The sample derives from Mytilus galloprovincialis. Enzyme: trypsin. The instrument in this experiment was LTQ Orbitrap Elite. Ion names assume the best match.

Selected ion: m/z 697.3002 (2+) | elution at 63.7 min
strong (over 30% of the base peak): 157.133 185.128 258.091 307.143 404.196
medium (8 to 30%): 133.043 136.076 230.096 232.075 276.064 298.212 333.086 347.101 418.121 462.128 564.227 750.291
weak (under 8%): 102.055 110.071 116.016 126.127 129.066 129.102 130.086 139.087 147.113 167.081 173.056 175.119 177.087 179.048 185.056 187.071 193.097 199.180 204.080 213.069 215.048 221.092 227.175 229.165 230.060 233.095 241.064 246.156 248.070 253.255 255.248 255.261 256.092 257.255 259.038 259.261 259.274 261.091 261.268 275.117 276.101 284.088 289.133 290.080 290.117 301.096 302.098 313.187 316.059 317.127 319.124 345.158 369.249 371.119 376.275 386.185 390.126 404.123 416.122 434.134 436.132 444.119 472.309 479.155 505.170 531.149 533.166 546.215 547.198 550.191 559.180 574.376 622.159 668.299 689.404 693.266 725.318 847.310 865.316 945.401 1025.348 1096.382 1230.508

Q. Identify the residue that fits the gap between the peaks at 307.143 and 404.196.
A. The gap amounts to 97.053; the matching residue is proline (P) at residue mass 97.053.

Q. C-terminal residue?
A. K, lysine.

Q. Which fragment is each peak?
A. a2+ at 157.133 | y3+ at 404.196 | y2+ at 307.143 | b2+ at 185.128 | C(+57.02)P internal at 258.091 | C(+57.02)P-CO internal at 230.096 | C(cam) immonium at 133.043 | y4+ at 564.227 | C(+57.02)D internal at 276.064 | C(+57.02)DG internal at 333.086 | AC(+57.02)D internal at 347.101 | C(+57.02)DGE internal at 462.128 | y6+ at 750.291 | AC(+57.02) internal at 232.075 | b3+ at 298.212 | C(+57.02)PC(+57.02) internal at 418.121 | DGE internal at 302.098 | y4-NH3+ at 547.198 | y1-H2O+ at 129.102 | y2-H2O+ at 289.133 | y7+ at 865.316 | y4-H2O+ at 546.215 | AC(+57.02)-CO internal at 204.080 | y9+ at 1096.382 | y1+ at 147.113 | y2-NH3+ at 290.117 | II-CO internal at 199.180 | y8+ at 1025.348 | y3-H2O+ at 386.185 | GE internal at 187.071 | AC(+57.02)DG internal at 404.123 | EC(+57.02) internal at 290.080 | y1-NH3+ at 130.086 | E immonium at 102.055 | C(+57.02)D-CO internal at 248.070 | II internal at 227.175 | DG internal at 173.056 | IAC(+57.02) internal at 345.158 | DGE-H2O internal at 284.088 | y7-H2O+ at 847.310 | y5+ at 693.266 | b4+ at 369.249

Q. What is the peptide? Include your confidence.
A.
- AIIAC(+57.02)DGEC(+57.02)PC(+57.02)K (0.99)

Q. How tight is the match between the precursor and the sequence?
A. Compared with the calculated m/z (697.2991), the error amounts to +1.6 ppm.

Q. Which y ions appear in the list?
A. y1, y2, y3, y4, y5, y6, y7, y8 and y9.